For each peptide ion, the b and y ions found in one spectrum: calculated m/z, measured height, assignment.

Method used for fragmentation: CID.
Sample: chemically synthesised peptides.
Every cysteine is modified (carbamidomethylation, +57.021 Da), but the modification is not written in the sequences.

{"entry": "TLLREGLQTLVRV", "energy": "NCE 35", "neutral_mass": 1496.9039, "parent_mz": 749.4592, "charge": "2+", "peaks": [[215.139, 48, "b2"], [274.187, 121, "y2"], [328.223, 38, "b3"], [358.227, 5, "y6++"], [373.256, 91, "y3"], [392.240, 8, "b7++"], [414.769, 11, "y7++"], [443.279, 1, "y8++"], [456.269, 75, "b8++"], [484.324, 327, "b4"], [486.340, 145, "y4"], [506.793, 155, "b9++"], [563.335, 53, "b10++"], [585.851, 259, "y10++"], [587.388, 283, "y5"], [613.367, 338, "b5"], [642.393, 168, "y11++"], [670.388, 83, "b6"], [690.920, 889, "b12++"], [698.935, 170, "y12++"], [715.446, 252, "y6"], [783.472, 198, "b7"], [828.530, 126, "y7"], [885.552, 999, "y8"], [911.531, 305, "b8"], [1012.579, 311, "b9"], [1014.594, 869, "y9"], [1125.663, 395, "b10"], [1170.695, 16, "y10"], [1224.731, 443, "b11"], [1283.779, 22, "y11"], [1380.832, 1, "b12"]]}

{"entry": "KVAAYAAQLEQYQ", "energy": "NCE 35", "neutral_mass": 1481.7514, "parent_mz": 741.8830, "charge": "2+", "peaks": [[228.171, 16, "b2"], [299.208, 66, "b3"], [310.140, 447, "y2"], [338.195, 3, "b7++"], [370.245, 151, "b4"], [402.224, 7, "b8++"], [438.198, 176, "y3"], [458.766, 5, "b9++"], [523.287, 22, "b10++"], [533.308, 465, "b5"], [567.241, 171, "y4"], [587.317, 139, "b11++"], [604.345, 552, "b6"], [668.848, 708, "b12++"], [675.382, 679, "b7"], [680.325, 448, "y5"], [803.441, 672, "b8"], [808.384, 420, "y6"], [879.421, 428, "y7"], [916.525, 664, "b9"], [950.458, 408, "y8"], [1045.568, 656, "b10"], [1113.521, 258, "y9"], [1173.626, 999, "b11"], [1184.558, 158, "y10"], [1255.595, 107, "y11"], [1336.690, 671, "b12"], [1354.664, 5, "y12"]]}

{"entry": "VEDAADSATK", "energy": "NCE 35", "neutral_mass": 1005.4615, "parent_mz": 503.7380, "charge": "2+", "peaks": [[147.113, 6, "y1"], [229.118, 250, "b2"], [248.160, 20, "y2"], [319.198, 37, "y3"], [332.169, 22, "y7++"], [344.145, 93, "b3"], [389.682, 27, "y8++"], [406.230, 76, "y4"], [415.182, 110, "b4"], [454.204, 83, "y9++"], [486.219, 999, "b5"], [521.257, 140, "y5"], [592.294, 190, "y6"], [601.246, 65, "b6"], [663.331, 154, "y7"], [688.278, 22, "b7"], [759.316, 28, "b8"], [778.358, 798, "y8"], [860.363, 12, "b9"], [907.400, 50, "y9"]]}

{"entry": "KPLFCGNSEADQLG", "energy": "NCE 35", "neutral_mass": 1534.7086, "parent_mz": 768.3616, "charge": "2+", "peaks": [[226.155, 10, "b2"], [317.182, 15, "y3"], [339.239, 19, "b3"], [409.205, 2, "b7++"], [432.209, 17, "y4"], [486.307, 112, "b4"], [503.246, 20, "y5"], [517.242, 4, "b9++"], [552.761, 9, "b10++"], [610.274, 130, "b11++"], [632.289, 9, "y6"], [646.338, 49, "b5"], [674.304, 375, "b12++"], [703.360, 37, "b6"], [719.321, 19, "y7"], [730.846, 999, "b13++"], [817.403, 39, "b7"], [833.364, 11, "y8"], [890.385, 19, "y9"], [904.435, 24, "b8"], [1033.477, 93, "b9"], [1050.416, 33, "y10"], [1104.514, 87, "b10"], [1197.484, 13, "y11"], [1219.541, 148, "b11"], [1310.568, 28, "y12"], [1347.600, 58, "b12"], [1407.621, 7, "y13"]]}

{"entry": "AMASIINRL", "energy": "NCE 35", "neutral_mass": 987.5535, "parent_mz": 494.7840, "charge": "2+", "peaks": [[203.085, 250, "b2"], [258.169, 1, "y4++"], [274.122, 112, "b3"], [288.203, 39, "y2"], [358.227, 9, "y6++"], [361.154, 68, "b4"], [393.745, 173, "y7++"], [402.246, 275, "y3"], [429.237, 962, "b8++"], [474.238, 367, "b5"], [515.330, 999, "y4"], [587.322, 113, "b6"], [628.414, 183, "y5"], [701.365, 11, "b7"], [715.446, 279, "y6"], [786.483, 573, "y7"], [857.466, 104, "b8"], [917.524, 1, "y8"]]}

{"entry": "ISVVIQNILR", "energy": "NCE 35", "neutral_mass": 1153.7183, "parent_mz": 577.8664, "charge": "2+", "peaks": [[175.119, 73, "y1"], [201.123, 44, "b2"], [288.203, 198, "y2"], [300.192, 123, "b3"], [322.198, 37, "y5++"], [378.740, 92, "y6++"], [399.260, 309, "b4"], [401.287, 128, "y3"], [428.274, 27, "y7++"], [477.808, 216, "y8++"], [512.344, 264, "b5"], [515.330, 999, "y4"], [521.324, 266, "y9++"], [640.403, 208, "b6"], [643.389, 741, "y5"], [754.446, 95, "b7"], [756.473, 830, "y6"], [855.541, 670, "y7"], [867.530, 101, "b8"], [954.609, 173, "y8"], [980.614, 106, "b9"], [1041.641, 96, "y9"]]}

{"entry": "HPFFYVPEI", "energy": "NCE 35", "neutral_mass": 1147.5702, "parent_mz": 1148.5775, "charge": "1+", "peaks": [[358.197, 153, "y3"], [382.187, 8, "b3"], [457.266, 33, "y4"], [529.256, 136, "b4"], [620.329, 3, "y5"], [692.319, 101, "b5"], [767.397, 39, "y6"], [791.388, 999, "b6"], [888.440, 23, "b7"], [914.466, 118, "y7"], [1011.519, 104, "y8"], [1017.483, 127, "b8"]]}

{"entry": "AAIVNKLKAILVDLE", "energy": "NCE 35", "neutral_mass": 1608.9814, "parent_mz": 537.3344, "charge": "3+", "peaks": [[256.166, 22, "b3"], [261.145, 63, "y2"], [355.234, 25, "b4"], [376.171, 88, "y3"], [419.779, 8, "b8++"], [450.774, 61, "y8++"], [455.298, 12, "b9++"], [469.277, 8, "b5"], [475.240, 22, "y4"], [511.840, 91, "b10++"], [568.382, 88, "b11++"], [571.363, 3, "y10++"], [588.324, 26, "y5"], [597.372, 10, "b6"], [617.916, 331, "b12++"], [628.385, 12, "y11++"], [675.429, 668, "b13++"], [677.919, 53, "y12++"], [701.408, 3, "y6"], [710.456, 37, "b7"], [731.971, 999, "b14++"], [734.461, 119, "y13++"], [769.979, 4, "y14++"], [772.445, 2, "y7"], [838.551, 2, "b8"], [900.540, 1, "y8"], [909.588, 2, "b9"], [1022.672, 4, "b10"], [1135.756, 2, "b11"], [1234.825, 1, "b12"]]}